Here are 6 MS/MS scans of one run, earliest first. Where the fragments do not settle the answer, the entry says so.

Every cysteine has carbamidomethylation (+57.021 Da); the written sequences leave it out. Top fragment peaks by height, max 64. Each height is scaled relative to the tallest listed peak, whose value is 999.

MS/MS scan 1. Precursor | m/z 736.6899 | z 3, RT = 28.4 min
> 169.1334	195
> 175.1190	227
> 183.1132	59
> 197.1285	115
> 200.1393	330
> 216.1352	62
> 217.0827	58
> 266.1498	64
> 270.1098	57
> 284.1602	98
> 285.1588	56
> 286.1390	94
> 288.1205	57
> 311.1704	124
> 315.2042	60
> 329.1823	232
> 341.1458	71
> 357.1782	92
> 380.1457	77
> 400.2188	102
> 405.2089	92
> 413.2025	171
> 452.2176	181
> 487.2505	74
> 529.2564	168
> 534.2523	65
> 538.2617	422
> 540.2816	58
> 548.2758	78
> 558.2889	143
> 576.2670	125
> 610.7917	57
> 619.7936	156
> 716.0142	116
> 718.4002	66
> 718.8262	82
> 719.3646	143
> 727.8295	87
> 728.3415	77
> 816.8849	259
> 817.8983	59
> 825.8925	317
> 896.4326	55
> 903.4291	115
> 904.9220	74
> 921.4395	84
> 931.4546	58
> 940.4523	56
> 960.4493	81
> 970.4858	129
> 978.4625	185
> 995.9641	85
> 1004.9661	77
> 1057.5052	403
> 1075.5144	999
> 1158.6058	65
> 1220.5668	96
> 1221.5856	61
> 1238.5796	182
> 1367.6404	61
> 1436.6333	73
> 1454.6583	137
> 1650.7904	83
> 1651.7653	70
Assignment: AKEASAPVSEYPGW(ox)GKETER
Conf.: fairly high, 90%
Other candidates: none
Monoisotopic mass: 2207.0495 Da
Precursor error: -0.7 ppm
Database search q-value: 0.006
Observed mass: 2207.048 Da
Explained peaks: 1075.5144 [y9], 538.2617 [y9^2], 1057.5052 [y9-H2O], 200.1393 [b2], 825.8925 [y14^2], 816.8849 [y14-H2O^2], 329.1823 [b3], 175.1190 [y1], 169.1334 [PV-CO internal], 978.4625 [y8], 1238.5796 [y10], 452.2176 [y7-H2O^2], 413.2025 [PVSE internal], 529.2564 [y9-H2O^2], 619.7936 [y10^2], 719.3646 [y6], 558.2889 [b6], 1454.6583 [y12], 970.4858 [b10], 576.2670 [PVSEY internal], 311.1704 [b3-H2O], 197.1285 [PV internal], 903.4291 [y7-H2O], 400.2188 [b4], 284.1602 [PVS internal], 1220.5668 [y10-H2O], 405.2089 [y3], 727.8295 [y12^2], 995.9641 [y18-H2O^2], 921.4395 [y7], 718.8262 [y12-H2O^2], 960.4493 [y8-H2O], 380.1457 [SEY internal], 1004.9661 [y18^2], 904.9220 [y16^2], 487.2505 [b5], 1436.6333 [y12-H2O], 534.2523 [y4], 266.1498 [PVS-H2O internal], 183.1132 [b2-NH3], 540.2816 [b6-H2O], 217.0827 [SE internal], 270.1098 [EAS-H2O internal], 288.1205 [EAS internal], 610.7917 [y10-H2O^2], 940.4523 [y17^2]

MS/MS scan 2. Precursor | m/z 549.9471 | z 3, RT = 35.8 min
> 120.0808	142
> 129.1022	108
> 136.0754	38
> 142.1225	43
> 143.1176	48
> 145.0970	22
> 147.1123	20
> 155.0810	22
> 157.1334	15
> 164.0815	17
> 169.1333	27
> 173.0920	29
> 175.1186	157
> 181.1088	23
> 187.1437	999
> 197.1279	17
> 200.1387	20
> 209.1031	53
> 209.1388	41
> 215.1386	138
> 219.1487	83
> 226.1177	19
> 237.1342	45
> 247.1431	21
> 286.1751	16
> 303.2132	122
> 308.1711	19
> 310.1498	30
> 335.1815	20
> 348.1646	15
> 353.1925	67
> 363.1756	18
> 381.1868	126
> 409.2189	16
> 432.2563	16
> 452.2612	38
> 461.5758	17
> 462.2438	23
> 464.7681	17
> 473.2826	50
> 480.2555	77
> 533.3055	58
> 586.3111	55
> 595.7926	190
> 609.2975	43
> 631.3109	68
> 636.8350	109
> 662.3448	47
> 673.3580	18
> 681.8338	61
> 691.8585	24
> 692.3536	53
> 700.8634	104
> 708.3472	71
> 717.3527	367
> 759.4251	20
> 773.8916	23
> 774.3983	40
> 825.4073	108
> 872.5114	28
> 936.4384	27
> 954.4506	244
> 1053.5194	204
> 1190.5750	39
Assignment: TIATAHVEYETEKR
Conf.: high, 99%
Other candidates: none
Monoisotopic mass: 1646.8264 Da
Precursor error: -4.2 ppm
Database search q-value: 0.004
Observed mass: 1646.819 Da
Termini: one end was not made by the enzyme
Explained peaks: 187.1437 [a2], 717.3527 [y12^2], 954.4506 [y7], 1053.5194 [y8], 595.7926 [y9^2], 175.1186 [y1], 215.1386 [b2], 381.1868 [ATAH internal], 303.2132 [y2], 825.4073 [y6], 708.3472 [y12-H2O^2], 631.3109 [y10^2], 681.8338 [y11^2], 533.3055 [y4], 209.1031 [AH internal], 662.3448 [y5], 237.1342 [HV internal], 209.1388 [HV-CO internal], 774.3983 [y13^2+i], 1190.5750 [y9], 136.0754 [immonium Y], 310.1498 [TAH internal], 173.0920 [AT internal], 936.4384 [y7-H2O], 181.1088 [AH-CO internal], 773.8916 [y13^2], 145.0970 [AT-CO internal], 155.0810 [AT-H2O internal], 308.1711 [AHV internal], 197.1279 [b2-H2O], 432.2563 [y3], 409.2189 [TAHV internal], 286.1751 [b3]

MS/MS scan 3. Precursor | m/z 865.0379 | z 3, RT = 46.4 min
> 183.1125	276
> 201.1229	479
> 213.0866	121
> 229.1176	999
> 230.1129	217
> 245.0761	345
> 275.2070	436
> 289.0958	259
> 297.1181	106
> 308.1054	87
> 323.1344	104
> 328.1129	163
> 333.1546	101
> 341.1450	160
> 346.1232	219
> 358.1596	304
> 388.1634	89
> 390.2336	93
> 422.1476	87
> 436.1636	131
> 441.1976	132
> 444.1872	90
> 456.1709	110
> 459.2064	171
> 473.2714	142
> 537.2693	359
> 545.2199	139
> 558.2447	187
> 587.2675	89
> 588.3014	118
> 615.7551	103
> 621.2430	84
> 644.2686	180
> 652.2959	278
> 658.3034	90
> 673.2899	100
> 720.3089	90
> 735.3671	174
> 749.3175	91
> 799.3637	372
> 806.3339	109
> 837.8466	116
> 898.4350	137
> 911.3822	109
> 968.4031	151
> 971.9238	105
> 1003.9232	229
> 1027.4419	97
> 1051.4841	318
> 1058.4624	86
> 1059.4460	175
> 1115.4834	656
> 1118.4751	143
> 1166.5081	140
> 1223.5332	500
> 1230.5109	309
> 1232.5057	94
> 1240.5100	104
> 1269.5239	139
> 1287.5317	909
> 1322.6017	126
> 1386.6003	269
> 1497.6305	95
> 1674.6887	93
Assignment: IDETQANFCQVGN(deam)GCVFDM(ox)DKK
Conf.: high, 99%
Other candidates: none
Monoisotopic mass: 2592.0931 Da
Precursor error: -0.5 ppm
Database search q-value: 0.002
Observed mass: 2592.092 Da
Explained peaks: 229.1176 [b2], 1287.5317 [y11], 1115.4834 [y9], 1223.5332 [y11-CH4SO], 201.1229 [a2], 275.2070 [y2], 799.3637 [y6], 537.2693 [y4], 245.0761 [DE internal], 1051.4841 [y9-CH4SO], 1230.5109 [y10], 358.1596 [b3], 652.2959 [y5], 1386.6003 [y12], 289.0958 [CQ internal], 1003.9232 [y17^2], 346.1232 [DET internal], 230.1129 [TQ internal], 558.2447 [y9^2], 644.2686 [y11^2], 1059.4460 [y18-NH3^2], 735.3671 [y6-CH4SO], 459.2064 [b4], 328.1129 [DET-H2O internal], 968.4031 [y16^2], 1118.4751 [y19^2], 473.2714 [y4-CH4SO], 1166.5081 [y10-CH4SO], 1269.5239 [y11-H2O], 898.4350 [y7], 441.1976 [b4-H2O], 436.1636 [FCQ internal], 1322.6017 [y12-CH4SO], 588.3014 [y5-CH4SO], 837.8466 [y14^2], 911.3822 [y15^2], 971.9238 [y17-CH4SO^2], 1240.5100 [y21^2], 615.7551 [y10^2], 333.1546 [ANF internal], 1497.6305 [y13-NH3], 390.2336 [y3], 1674.6887 [y14], 749.3175 [y13-NH3^2], 658.3034 [b6], 388.1634 [CQV internal], 587.2675 [b5], 308.1054 [FC internal], 422.1476 [NFC internal], 1058.4624 [y8]

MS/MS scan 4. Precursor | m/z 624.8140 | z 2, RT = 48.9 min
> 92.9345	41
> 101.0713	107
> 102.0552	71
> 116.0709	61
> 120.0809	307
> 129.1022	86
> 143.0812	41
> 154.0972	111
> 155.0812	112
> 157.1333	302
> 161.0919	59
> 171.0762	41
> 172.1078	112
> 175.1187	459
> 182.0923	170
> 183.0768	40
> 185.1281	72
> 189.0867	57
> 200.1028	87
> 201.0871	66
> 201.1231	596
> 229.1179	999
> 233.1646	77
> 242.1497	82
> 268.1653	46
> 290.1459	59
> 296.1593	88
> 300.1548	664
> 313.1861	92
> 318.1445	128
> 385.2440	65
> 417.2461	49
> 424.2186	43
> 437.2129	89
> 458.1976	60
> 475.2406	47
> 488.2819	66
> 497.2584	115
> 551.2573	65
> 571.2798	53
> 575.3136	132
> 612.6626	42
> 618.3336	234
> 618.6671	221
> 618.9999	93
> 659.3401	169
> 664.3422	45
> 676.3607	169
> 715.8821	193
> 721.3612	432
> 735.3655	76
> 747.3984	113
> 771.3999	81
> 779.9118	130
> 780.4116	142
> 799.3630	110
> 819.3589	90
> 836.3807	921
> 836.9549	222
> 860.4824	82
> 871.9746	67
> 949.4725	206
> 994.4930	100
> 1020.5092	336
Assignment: VEAIN(deam)GLNFDR
Conf.: high, 99%
Other candidates: none
Monoisotopic mass: 1247.6146 Da
Precursor error: -0.9 ppm
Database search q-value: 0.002
Observed mass: 1247.613 Da
Explained peaks: 229.1179 [b2], 836.3807 [y7], 300.1548 [b3], 201.1231 [a2], 175.1187 [y1], 721.3612 [y6], 1020.5092 [y9], 120.0809 [immonium F], 157.1333 [AI-CO internal], 949.4725 [y8], 819.3589 [y7-NH3], 437.2129 [y3], 185.1281 [AI internal], 102.0552 [immonium E], 201.0871 [EA internal], 551.2573 [y4], 290.1459 [y2], 475.2406 [y8^2], 664.3422 [y5], 183.0768 [EA-H2O internal]

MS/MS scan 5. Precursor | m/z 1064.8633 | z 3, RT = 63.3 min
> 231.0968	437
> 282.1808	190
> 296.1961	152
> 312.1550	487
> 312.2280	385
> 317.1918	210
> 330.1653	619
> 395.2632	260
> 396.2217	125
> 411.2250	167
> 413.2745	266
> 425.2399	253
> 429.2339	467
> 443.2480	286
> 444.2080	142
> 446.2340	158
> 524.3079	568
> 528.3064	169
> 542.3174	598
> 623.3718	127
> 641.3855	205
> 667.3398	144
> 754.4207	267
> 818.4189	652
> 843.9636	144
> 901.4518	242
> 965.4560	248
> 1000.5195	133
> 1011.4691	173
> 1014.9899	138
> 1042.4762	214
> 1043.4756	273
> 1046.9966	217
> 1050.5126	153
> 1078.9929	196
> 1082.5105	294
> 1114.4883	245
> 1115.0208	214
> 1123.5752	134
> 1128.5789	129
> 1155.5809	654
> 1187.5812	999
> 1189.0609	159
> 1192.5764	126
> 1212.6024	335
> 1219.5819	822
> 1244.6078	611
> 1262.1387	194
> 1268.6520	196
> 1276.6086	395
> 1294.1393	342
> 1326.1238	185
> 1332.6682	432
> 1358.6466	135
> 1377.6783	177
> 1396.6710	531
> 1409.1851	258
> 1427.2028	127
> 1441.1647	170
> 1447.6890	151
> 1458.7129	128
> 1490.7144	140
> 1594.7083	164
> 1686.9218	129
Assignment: VIVTEVNPIAANEALM(ox)DGFQVM(diox)PMKEAAR
Conf.: very low, 25%
Other candidates: VIVTEVNPIAANEALM(ox)DGFQVMPM(diox)KEAAR, very low, 15%
Observed mass: 3191.568 Da
Explained peaks, taking the likeliest candidate: 1187.5812 [y22-CH4SO^2], 1219.5819 [y22^2], 330.1653 [VTE internal], 1244.6078 [y23-CH4SO^2], 542.3174 [b5], 524.3079 [b5-H2O], 1396.6710 [y12], 312.1550 [VTE-H2O internal], 429.2339 [VTEV internal], 1276.6086 [y23^2], 312.2280 [b3], 1294.1393 [y24-CH4SO^2], 443.2480 [IVTE internal], 1043.4756 [y18^2], 413.2745 [b4], 395.2632 [b4-H2O], 1409.1851 [y26-CH4SO^2], 965.4560 [y8], 1046.9966 [y19-CH4SO^2], 317.1918 [y3], 641.3855 [b6], 1078.9929 [y19^2], 282.1808 [PIA internal], 1326.1238 [y24^2], 1011.4691 [y18-CH4SO^2], 1441.1647 [y26^2], 446.2340 [y4], 444.2080 [TEVN internal], 1490.7144 [y27^2], 1458.7129 [y27-CH4SO^2], 623.3718 [b6-H2O], 1192.5764 [y10], 396.2217 [NPIA internal]

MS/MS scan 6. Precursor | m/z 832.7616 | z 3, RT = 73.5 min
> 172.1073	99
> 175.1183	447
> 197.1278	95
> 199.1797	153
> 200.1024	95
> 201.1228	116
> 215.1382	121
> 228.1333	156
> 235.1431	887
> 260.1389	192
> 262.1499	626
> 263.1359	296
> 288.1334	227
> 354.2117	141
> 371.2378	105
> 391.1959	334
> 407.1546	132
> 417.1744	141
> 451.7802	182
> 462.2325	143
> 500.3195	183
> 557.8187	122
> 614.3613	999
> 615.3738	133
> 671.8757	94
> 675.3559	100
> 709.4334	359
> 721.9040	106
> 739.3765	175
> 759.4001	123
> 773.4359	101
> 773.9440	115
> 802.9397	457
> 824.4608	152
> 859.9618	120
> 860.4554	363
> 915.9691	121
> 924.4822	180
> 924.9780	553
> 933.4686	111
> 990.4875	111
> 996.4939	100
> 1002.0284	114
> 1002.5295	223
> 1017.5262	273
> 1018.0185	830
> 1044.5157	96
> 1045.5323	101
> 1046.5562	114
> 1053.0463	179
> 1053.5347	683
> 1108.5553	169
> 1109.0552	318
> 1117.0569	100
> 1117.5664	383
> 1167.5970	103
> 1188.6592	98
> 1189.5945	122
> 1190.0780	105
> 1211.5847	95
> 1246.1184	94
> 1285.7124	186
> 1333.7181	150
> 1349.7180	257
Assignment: YVQAWEN(deam)YVDLPDRIYVPVR
Conf.: medium, 80%
Other candidates: YVQAWENYVDLPDRIYVPVR via the M+1 peak, very low, 5%
Observed mass: 2495.263 Da
Explained peaks, taking the likeliest candidate: 614.3613 [y10^2], 235.1431 [a2], 1018.0185 [y16^2], 1053.5347 [y17^2], 924.9780 [y15^2], 802.9397 [y13^2], 175.1183 [y1], 1117.5664 [y18^2], 860.4554 [y14^2], 391.1959 [b3], 1109.0552 [y18-NH3^2], 263.1359 [b2], 451.7802 [y7^2], 1108.5553 [y18-H2O^2], 228.1333 [VQ internal], 462.2325 [b4], 354.2117 [y3-NH3], 557.8187 [y9^2], 915.9691 [y15-H2O^2], 371.2378 [y3], 172.1073 [QA-CO internal], 1044.5157 [y17-H2O^2], 200.1024 [QA internal], 197.1278 [VP internal], 671.8757 [y11^2]

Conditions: Origin (species): Moorella thermoacetica ATCC 39073. Experimental condition: strain: ATCC 39073; material: spores; treatment: sporulation at 55 °C; medium: meat liver agar; extract: total spore protein extract. Digested with trypsin. Instrument: Exactive Plus (fragmentation by HCD).